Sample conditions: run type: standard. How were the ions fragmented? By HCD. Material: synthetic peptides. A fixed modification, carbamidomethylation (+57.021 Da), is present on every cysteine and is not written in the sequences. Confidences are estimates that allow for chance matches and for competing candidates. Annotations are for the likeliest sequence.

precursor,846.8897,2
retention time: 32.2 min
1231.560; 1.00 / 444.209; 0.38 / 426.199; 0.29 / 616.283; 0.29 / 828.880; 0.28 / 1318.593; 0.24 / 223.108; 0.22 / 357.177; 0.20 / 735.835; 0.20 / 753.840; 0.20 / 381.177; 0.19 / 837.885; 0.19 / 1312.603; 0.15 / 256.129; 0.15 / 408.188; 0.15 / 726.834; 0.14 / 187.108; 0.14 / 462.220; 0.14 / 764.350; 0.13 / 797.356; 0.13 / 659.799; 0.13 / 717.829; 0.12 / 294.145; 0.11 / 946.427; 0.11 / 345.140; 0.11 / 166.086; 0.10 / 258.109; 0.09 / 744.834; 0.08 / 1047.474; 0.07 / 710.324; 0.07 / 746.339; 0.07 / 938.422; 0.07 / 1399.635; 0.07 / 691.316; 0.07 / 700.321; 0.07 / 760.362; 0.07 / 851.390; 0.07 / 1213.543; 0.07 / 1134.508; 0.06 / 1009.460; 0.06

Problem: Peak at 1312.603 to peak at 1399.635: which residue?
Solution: That is a gap of 87.032, so it matches serine (S) (residue mass 87.032).

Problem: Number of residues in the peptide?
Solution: The peptide is 17 residues long.

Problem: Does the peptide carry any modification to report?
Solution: Nope.

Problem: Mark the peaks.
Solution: 166.086 (y1) | 187.108 (b2) | 223.108 (y2) | 256.129 (b3-18) | 294.145 (y3) | 357.177 (b4-18) | 381.177 (y4) | 444.209 (b5-18) | 462.220 (b5) | 616.283 (y12^2) | 659.799 (y13^2) | 691.316 (b14-18^2) | 700.321 (b14^2) | 710.324 (y14^2) | 726.834 (b15-18^2) | 735.835 (b15^2) | 744.834 (y15-18^2) | 753.840 (y15^2) | 760.362 (y7) | 764.350 (b16^2) | 797.356 (y16^2) | 837.885 (p-18^2) | 946.427 (y9) | 1047.474 (y10) | 1134.508 (y11) | 1213.543 (y12-18) | 1231.560 (y12) | 1312.603 (b13) | 1318.593 (y13) | 1399.635 (b14)

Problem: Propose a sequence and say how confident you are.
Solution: VSSTSPSTGEHELSAGF
Estimated probability: 0.99

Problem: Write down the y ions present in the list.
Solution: y1, y2, y3, y4, y7, y9, y10, y11, y12, y13, y14, y15 and y16.

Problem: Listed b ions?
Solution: b2, b5, b13, b14, b15 and b16.